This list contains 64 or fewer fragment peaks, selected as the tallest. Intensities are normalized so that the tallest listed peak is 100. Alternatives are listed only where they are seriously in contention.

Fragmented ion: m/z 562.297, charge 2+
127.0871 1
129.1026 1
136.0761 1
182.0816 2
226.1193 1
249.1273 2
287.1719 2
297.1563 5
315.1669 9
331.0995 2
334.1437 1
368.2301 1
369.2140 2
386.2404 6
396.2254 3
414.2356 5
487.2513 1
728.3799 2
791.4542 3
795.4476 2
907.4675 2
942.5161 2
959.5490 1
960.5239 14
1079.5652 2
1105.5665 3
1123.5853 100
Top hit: AQERSRLTY (confidence 0.90)
Theoretical neutral mass: 1122.5782 Da | Explained intensity: 63% | Bond coverage: 3 of 8 | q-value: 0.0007
Labelled peaks:
imm. Y 136.0761
y1 182.0816
b6 728.3799
y6 795.4476
y7-NH3 907.4675
b8 942.5161
parent 1123.5853

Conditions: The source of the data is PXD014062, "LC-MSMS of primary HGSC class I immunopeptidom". The material is from Homo sapiens. Conditions of this sample: material: ovarian tumor tissue; clinical group: high-grade serous ovarian carcinoma; extract: MHC class I immunoprecipitated peptides (W6/32). No protease digestion was performed before the peptides were measured. The spectra were recorded on Q Exactive HF.